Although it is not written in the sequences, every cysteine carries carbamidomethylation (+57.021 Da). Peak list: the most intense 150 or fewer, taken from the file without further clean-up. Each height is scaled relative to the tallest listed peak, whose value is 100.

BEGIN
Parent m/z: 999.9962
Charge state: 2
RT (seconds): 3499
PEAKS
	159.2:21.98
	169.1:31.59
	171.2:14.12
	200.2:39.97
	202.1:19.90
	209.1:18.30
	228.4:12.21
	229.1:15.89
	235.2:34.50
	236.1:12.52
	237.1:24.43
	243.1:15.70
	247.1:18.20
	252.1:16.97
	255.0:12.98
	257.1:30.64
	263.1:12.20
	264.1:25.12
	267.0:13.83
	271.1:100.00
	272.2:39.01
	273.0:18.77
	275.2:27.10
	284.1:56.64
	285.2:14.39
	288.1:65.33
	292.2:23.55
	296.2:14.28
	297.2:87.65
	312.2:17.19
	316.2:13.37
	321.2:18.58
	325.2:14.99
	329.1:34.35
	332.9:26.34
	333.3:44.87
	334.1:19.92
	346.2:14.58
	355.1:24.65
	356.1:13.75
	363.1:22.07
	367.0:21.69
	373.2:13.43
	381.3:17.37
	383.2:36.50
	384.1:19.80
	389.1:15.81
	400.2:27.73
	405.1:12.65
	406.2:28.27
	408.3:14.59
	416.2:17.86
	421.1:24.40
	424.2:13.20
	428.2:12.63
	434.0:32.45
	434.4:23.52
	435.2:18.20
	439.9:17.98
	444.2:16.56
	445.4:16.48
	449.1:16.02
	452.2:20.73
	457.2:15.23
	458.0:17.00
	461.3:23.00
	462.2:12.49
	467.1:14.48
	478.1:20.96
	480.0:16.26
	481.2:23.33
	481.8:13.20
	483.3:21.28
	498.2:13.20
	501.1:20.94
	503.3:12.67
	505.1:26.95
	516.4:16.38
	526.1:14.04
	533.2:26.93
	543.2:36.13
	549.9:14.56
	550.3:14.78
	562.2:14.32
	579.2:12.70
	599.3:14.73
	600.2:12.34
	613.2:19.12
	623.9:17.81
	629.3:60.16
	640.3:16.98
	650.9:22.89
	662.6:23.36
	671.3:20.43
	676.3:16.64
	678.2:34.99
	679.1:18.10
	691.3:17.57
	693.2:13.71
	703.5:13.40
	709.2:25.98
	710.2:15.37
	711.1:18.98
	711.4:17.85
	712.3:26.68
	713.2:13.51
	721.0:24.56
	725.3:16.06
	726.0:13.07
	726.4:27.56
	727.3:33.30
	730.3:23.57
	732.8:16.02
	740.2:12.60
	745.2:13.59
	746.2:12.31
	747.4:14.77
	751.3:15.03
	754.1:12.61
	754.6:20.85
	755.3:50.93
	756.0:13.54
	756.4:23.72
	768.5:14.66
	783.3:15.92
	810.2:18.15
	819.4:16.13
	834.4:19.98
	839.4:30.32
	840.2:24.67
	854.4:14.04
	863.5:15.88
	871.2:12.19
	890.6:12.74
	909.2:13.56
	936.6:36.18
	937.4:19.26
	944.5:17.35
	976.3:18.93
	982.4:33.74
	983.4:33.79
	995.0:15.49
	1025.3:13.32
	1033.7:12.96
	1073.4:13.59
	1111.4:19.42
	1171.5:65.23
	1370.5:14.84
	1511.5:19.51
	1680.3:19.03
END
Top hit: AAQYVASHPGEVCPAKWK - 99%
Modified residues: only the fixed ones
Formula: C90H135N25O25S
Matched intensity: 17%
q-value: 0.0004
Order taken from the database: A1-Q3, A6-S7, P9-G10, V12-C13, P14-A15, W17-K18
Explained peaks: 333.3 (y(2)); 461.3 (y(3)); 629.3 (y(5)); 1171.5 (y(10)); 271.1 (b(3)); 434.0 (b(4)); 533.2 (b(5)); 691.3 (b(7)); 982.4 (b(10)); 1111.4 (b(11)); 1370.5 (b(13)); 316.2 (y(2)-NH3); 444.2 (y(3)-NH3); 416.2 (b(4)-H2O); 243.1 (a(3)); 406.2 (a(4)); 159.2 (imm. W)

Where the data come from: Organism of origin: Escherichia coli. Proteins were proteolysed with trypsin. Acquisition instrument: Orbitrap Fusion Lumos. Fragment m/z values are accurate only to about 0.5.